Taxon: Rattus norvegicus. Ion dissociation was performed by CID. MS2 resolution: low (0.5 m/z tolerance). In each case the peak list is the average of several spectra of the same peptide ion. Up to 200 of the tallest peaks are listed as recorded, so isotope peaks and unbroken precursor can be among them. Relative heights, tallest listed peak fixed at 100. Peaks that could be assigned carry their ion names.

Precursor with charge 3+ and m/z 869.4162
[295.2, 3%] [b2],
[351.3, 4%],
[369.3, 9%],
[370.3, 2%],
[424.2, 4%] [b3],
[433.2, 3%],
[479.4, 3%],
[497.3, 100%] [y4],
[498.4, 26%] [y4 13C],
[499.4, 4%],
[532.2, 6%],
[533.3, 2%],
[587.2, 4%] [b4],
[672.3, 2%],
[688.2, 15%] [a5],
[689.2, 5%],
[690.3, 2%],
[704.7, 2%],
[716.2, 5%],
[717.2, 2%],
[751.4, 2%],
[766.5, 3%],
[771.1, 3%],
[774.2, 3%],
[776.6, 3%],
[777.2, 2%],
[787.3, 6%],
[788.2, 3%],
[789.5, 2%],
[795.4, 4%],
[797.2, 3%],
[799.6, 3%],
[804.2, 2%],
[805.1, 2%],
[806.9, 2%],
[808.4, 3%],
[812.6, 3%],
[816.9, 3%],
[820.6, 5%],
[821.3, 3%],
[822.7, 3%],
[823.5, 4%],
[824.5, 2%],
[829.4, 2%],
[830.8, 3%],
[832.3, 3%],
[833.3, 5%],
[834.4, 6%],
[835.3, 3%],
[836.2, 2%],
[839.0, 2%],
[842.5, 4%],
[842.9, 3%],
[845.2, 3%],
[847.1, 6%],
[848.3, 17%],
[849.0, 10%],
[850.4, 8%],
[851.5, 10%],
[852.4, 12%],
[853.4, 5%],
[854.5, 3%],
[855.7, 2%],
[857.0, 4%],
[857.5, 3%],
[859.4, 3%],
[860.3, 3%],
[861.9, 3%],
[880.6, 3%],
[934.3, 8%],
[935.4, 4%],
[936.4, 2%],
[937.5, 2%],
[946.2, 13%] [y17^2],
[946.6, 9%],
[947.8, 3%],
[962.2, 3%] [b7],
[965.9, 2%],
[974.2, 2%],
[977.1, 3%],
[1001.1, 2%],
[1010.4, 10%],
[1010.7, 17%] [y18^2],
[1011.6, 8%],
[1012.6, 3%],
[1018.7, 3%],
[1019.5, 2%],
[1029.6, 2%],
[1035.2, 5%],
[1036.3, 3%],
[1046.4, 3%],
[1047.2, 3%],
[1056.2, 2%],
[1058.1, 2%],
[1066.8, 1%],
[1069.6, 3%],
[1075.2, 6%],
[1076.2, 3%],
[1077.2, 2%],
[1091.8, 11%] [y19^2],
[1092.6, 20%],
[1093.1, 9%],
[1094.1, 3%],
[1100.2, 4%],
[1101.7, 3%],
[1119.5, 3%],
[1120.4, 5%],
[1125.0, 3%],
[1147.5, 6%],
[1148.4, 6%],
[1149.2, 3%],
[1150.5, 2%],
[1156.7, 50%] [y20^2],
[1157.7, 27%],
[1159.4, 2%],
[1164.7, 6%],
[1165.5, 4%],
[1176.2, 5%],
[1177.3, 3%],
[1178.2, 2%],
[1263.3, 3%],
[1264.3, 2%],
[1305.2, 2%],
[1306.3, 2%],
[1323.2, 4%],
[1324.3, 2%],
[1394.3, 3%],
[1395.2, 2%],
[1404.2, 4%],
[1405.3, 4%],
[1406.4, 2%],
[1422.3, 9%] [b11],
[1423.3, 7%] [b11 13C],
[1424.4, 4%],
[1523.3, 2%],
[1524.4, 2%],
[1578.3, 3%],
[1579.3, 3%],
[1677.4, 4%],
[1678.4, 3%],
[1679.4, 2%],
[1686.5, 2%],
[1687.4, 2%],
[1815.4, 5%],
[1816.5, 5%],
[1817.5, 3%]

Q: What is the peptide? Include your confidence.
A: FM[Oxidation]EYEMDLTFVGVVGM[Oxidation]LDPPRK 0.99

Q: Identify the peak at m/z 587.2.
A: The m/z 587.2 peak is b4, meaning the first 4 residues (FMEY), charge 1+.